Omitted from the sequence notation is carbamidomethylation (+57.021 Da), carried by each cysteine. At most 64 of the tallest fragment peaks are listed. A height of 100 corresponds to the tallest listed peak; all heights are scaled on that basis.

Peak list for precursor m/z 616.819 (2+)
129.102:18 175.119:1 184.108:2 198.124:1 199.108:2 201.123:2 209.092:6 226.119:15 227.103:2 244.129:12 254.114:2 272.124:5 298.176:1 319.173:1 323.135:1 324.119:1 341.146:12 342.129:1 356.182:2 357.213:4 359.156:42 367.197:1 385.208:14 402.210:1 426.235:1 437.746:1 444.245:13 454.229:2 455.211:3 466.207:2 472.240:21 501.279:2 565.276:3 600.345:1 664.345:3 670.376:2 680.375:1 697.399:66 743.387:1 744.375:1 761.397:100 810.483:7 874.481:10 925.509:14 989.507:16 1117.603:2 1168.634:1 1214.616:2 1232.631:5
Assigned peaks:
y1 +R 175.119
y3 +GS 319.173
y4 +M(ox) 466.207
y5 +V 565.276
y6 +V 664.345
y7 +P 761.397
y8 +I 874.481
y8++ 437.746
y9 +D 989.507
y10 +K 1117.603
b2 +DK 244.129
b3 +D 359.156
b4 +I 472.240
y4-CH4SO 402.210
y5-CH4SO 501.279
y6-CH4SO 600.345
y7-CH4SO 697.399
y7-H2O 743.387
y7-NH3 744.375
y8-CH4SO 810.483
y9-CH4SO 925.509
b2-H2O 226.119
b2-NH3 227.103
b3-H2O 341.146
b3-NH3 342.129
b4-H2O 454.229
b4-NH3 455.211
a4 444.245
parent 1232.631
int. KDI 357.213
Candidate sequences:
1. DKDIPVVM(ox)GSR 0.99
Bonds covered: 9 of 10; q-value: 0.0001; From protein: Putative subtilase family protein (NCAV_0189, A0A2K5AP55); Protein positions: 1221-1231; Protein's organism: Candidatus Nitrosocaldus

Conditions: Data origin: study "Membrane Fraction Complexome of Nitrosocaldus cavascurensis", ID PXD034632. Derived from Candidatus Nitrosocaldus cavascurensis. Recorded for this sample: material: cell membrane fraction; medium: freshwater medium with 1 mM ammonium chloride and 1 mM pyruvate; setting: bioreactor batch culture at 68 °C, pH 7.0; extract: n-dodecyl-beta-D-maltoside solubilized membrane proteins, blue-native PAGE gel bands. Proteolysis was carried out with trypsin. Data were collected on Q Exactive HF. The peak lists were processed by MaxQuant, which moves fragments of known charge to their 1+ m/z.